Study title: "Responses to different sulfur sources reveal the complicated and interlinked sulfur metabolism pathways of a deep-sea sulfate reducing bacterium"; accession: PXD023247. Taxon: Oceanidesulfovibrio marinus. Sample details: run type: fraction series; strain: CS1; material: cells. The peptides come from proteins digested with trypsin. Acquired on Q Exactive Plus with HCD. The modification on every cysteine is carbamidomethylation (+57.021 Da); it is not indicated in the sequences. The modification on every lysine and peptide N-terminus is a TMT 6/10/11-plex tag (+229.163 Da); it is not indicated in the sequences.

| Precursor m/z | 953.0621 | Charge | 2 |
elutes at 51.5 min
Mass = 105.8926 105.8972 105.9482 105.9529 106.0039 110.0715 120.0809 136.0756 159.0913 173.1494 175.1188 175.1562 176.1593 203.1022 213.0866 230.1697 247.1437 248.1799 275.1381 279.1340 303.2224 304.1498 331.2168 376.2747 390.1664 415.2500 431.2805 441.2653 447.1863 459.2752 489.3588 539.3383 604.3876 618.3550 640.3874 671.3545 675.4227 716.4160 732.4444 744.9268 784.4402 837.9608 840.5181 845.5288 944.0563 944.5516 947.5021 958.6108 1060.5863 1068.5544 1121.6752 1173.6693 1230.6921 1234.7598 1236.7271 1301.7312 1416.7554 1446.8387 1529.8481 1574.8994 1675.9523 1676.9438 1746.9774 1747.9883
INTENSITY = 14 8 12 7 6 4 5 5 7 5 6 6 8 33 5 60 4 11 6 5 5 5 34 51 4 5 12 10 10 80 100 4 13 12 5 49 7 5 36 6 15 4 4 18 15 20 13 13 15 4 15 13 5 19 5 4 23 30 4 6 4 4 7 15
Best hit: TQPDIYLLGADLK [0.99]
Modifications: only the fixed ones
Calculated monoisotopic mass: 1904.1025 Da
Error: +3.8 ppm
Explained intensity: 74%
Bond coverage: 11 of 12
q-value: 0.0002
From protein: Translocation protein TolB (DQK91_09460, A0A6P1ZGY7)
Position in protein: 258-270
Organism: Oceanidesulfovibrio marinus
Observed mass: 1904.110 Da
Order not fixed by the main ion series: P3-D4
What each peak is: y1 = 376.2747, y2 = 489.3588, y3 = 604.3876, y4 = 675.4227, y5 = 732.4444, y6 = 845.5288, y7 = 958.6108, y8 = 1121.6752, y9 = 1234.7598, y11 = 1446.8387, y12 = 1574.8994, b1 = 331.2168, b2 = 459.2752, b4 = 671.3545, b5 = 784.4402, b6 = 947.5021, b7 = 1060.5863, b8 = 1173.6693, b9 = 1230.6921, b10 = 1301.7312, b11 = 1416.7554, b12 = 1529.8481, b2-H2O = 441.2653, a1 = 303.2224, a2 = 431.2805, p-H2O^2 = 944.0563, p-NH3^2 = 944.5516, int. PD = 213.0866, Imm-Y = 136.0756, intact tag = 230.1697